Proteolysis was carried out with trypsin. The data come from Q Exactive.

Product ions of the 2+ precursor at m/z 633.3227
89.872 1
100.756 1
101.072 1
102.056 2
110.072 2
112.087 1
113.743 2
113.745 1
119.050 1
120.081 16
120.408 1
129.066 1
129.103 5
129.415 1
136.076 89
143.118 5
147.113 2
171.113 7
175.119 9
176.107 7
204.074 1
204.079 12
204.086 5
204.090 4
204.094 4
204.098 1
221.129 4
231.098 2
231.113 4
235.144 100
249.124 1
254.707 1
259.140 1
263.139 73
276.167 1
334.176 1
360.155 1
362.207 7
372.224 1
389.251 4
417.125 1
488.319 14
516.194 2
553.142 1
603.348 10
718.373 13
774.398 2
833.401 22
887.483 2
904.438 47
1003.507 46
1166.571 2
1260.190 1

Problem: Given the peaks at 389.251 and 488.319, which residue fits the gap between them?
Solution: The step is 99.068; valine (V) has residue mass 99.068 and matches it.

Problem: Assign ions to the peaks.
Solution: 175.119 is y1, 276.167 is y2, 389.251 is y3, 488.319 is y4, 603.348 is y5, 718.373 is y6, 833.401 is y7, 904.438 is y8, 1003.507 is y9, 1166.571 is y10, 263.139 is b2, 362.207 is b3, 259.140 is y2-NH3, 372.224 is y3-NH3, 235.144 is a2, 143.118 is int. VA-CO, 171.113 is int. VA, 334.176 is int. YVA, 417.125 is int. ADDD, 112.087 is Imm-R-NH3, 136.076 is Imm-Y

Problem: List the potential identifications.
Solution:
* VYVADDDVLTR (confident)

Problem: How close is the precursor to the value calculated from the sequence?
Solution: Calc. m/z 633.3222, error +0.7 ppm.

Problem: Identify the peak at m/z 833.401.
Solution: Peak at m/z 833.401, assigned y7: the last 7 residues (DDDVLTR), charge 1+.

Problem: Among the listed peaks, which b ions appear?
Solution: b2 and b3.